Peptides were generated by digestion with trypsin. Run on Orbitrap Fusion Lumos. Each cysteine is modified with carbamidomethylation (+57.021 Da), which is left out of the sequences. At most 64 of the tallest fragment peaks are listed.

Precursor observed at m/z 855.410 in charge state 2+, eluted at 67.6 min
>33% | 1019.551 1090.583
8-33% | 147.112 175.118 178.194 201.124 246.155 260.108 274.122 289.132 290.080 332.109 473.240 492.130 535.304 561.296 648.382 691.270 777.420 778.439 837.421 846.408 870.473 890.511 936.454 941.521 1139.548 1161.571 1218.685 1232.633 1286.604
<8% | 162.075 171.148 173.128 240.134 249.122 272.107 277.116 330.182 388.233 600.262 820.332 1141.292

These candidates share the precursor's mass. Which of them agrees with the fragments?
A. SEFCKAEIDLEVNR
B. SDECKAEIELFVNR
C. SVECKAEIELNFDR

SDECKAEIELFVNR (B).

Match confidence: very strong
Ions assigned:
1090.583: y9+
1019.551: y8+
890.511: y7+
777.420: y6+
691.270: b6+
175.118: y1+
1218.685: y10+
332.109: b3+
289.132: internal CK
846.408: precursor-H2O++
648.382: y5+
535.304: y4+
290.080: internal EC
492.130: b4+
388.233: y3+